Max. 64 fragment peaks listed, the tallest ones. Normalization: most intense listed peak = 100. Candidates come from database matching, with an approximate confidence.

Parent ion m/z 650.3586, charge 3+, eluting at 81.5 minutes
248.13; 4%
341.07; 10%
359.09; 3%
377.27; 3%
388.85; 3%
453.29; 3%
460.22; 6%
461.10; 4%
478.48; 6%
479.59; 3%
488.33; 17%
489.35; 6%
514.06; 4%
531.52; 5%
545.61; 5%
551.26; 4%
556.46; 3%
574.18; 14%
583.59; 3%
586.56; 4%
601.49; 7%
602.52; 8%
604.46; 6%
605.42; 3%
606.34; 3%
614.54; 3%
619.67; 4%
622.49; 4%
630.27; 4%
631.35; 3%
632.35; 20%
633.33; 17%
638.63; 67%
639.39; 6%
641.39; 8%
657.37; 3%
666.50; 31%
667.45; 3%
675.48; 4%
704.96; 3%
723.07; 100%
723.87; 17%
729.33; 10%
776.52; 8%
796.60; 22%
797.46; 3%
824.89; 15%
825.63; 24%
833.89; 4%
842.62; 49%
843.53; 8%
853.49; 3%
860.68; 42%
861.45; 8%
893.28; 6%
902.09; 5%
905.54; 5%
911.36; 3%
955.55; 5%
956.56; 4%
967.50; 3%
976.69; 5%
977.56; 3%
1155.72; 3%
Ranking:
* QTAGFLELLAETAVKETK (prob. 0.99)
Calculated monoisotopic mass: 1948.0517 Da
Mass error: +1.2 ppm
Backbone bonds with an ion: 11 of 17
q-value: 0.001
Peak annotations:
248.13,y2
377.27,y3
604.46,y5
675.48,y6
776.52,y7
905.54,y8
976.69,y9
666.50,y12++
796.60,y14++
824.89,y15++
860.68,y16++
574.18,y16+++
341.07,b4-NH3
729.33,b7-H2O
955.55,b9-H2O
488.33,y4-NH3 or b5-NH3
723.07,y13++ or b14++
842.62,b16-H2O++ or b8-H2O
956.56,b9-H2O M+1
977.56,y9 M+1

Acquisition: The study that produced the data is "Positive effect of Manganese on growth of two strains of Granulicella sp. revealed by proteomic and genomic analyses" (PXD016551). Sample: Granulicella sp. Sample details: strain: 5B5; genome: CP046444; material: cells (cytosolic protein extract); time: day 4 of growth; medium: PSYL5 medium. Enzymatic digestion was performed using trypsin. Acquired on LTQ Orbitrap Velos with CID. Low-resolution MS/MS; allow 0.5 m/z on fragment masses.